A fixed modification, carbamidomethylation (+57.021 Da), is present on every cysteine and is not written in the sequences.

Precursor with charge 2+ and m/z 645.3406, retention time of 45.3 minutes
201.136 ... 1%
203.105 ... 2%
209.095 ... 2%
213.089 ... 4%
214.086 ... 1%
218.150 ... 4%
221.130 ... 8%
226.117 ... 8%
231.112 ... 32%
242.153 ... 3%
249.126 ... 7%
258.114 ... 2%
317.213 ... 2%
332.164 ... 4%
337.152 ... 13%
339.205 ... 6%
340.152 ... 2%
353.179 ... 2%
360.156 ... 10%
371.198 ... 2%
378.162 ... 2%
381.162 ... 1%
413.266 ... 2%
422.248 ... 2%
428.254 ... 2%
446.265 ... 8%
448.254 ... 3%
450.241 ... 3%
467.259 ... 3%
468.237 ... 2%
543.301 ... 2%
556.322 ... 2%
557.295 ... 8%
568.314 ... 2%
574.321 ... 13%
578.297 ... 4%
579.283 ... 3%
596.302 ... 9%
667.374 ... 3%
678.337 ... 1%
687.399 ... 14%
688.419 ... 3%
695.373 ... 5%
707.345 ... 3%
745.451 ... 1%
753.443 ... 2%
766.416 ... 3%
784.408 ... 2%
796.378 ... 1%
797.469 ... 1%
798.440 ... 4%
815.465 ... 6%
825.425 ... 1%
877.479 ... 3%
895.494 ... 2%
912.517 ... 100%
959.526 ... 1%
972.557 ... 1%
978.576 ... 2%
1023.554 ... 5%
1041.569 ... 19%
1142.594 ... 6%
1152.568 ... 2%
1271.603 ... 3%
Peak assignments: y2 +AK 218.150, y3 +V 317.213, y4 +E 446.265, y5 +Q 574.321, y6 +L 687.399, y7 +Q 815.465, y8 +P 912.517, y9 +E 1041.569, y10 +T 1142.594, b2 +FT 249.126, b3 +E 378.162, y4-H2O 428.254, y5-NH3 557.295, y7-NH3 798.440, y8-NH3 895.494, y8-NH3^2+ 448.254, y9-H2O 1023.554, b2-H2O 231.112, b3-H2O 360.156, a2 221.130, internal-PQ 226.117, internal-PQL 339.205, internal-PQLQ 467.259, internal-PQLQE 596.302, internal-PQLQEV 695.373
Candidate: FTEPQLQEVAK
Conf.: 99%
Elemental formula: C58H92N14O19 | Mass error: +0.3 ppm | Explained intensity: 75% | Bond coverage: 9 of 10 | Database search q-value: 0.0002 | Residues the ladder does not order: A10-K11

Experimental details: The sample was taken from Oncorhynchus mykiss. Experimental condition: material: posterior intestinal mucosa; treatment: Yersinia ruckeri biotype 2 (A7959-11) bath exposure; time: 3 days post exposure; extract: FASP tryptic digest. Protease used: trypsin. Which instrument? TripleTOF 5600.